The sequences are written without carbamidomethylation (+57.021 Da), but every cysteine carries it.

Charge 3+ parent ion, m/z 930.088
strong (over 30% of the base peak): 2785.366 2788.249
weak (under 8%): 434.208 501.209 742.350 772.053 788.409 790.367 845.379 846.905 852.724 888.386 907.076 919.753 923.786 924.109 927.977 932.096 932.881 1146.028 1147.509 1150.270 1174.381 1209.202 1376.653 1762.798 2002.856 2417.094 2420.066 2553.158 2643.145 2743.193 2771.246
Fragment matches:
  2417.094 y21
  501.209 b4
  742.350 b6 +QL
  2788.249 prec
Hits:
1. AYHEQLSVAEITNACFEPANQMVK with a potassium ion in place of a proton (+37.956 Da); the site is not settled (tentative, 40%)
Measured neutral mass: 2787.242 Da

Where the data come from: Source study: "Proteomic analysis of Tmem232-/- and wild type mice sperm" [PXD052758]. Species of origin: Mus musculus. Recorded for this sample: material: sperm from caudal epididymis; time: 8 weeks old; multiplexed genotypes: Tmem232 knockout and wild type. The digestion used trypsin. Instrument = timsTOF Pro. Note that fragments of known charge are reported as if singly charged.